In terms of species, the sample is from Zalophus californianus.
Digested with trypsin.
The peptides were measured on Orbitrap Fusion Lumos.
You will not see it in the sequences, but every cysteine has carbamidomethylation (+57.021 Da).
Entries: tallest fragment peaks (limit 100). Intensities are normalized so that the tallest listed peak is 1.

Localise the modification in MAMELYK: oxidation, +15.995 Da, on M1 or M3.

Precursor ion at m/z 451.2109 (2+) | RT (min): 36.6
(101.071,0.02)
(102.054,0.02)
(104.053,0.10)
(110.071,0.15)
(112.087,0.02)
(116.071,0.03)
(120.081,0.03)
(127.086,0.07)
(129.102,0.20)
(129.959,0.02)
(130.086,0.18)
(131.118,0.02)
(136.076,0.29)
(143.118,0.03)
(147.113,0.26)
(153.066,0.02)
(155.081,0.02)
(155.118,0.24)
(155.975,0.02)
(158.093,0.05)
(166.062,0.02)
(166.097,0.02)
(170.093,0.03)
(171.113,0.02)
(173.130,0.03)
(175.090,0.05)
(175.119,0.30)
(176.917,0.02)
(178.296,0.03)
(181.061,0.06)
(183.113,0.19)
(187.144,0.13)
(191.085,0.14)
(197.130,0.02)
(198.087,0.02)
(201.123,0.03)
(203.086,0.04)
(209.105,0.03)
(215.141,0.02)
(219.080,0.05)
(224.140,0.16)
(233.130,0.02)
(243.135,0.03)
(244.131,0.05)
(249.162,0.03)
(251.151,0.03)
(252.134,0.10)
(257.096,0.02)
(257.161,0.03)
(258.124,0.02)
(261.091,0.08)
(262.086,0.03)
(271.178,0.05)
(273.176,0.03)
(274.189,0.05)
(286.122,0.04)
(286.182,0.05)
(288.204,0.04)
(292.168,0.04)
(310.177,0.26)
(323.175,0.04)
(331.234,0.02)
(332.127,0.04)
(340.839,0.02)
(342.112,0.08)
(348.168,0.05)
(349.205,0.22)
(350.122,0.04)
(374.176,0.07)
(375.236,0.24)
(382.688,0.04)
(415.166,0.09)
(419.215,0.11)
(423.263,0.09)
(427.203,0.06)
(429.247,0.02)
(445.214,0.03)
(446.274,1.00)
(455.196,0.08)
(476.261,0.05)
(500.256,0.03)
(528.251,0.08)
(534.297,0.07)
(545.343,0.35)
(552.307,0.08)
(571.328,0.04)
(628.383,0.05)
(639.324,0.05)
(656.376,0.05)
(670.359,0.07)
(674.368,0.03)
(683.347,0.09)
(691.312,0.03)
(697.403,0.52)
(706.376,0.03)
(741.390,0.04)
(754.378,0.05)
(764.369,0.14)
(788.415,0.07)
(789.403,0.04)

The site is M1: M(ox)AMELYK. Looking at b2 at 219.080, y5 at 683.347 and y6 at 754.378, the match is with M1, not with M3.

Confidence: very high, 99%
Explained peaks:
147.113: y1
310.177: y2
423.263: y3
552.307: y4
683.347: y5
754.378: y6
219.080: b2
350.122: b3
129.102: y1-H2O
130.086: y1-NH3
292.168: y2-H2O
534.297: y4-H2O
155.081: b2-CH4SO
286.122: b3-CH4SO
415.166: b4-CH4SO
528.251: b5-CH4SO
691.312: b6-CH4SO
191.085: a2
419.215: parent-CH4SO(2+)
102.054: imm. E
104.053: imm. M
136.076: imm. Y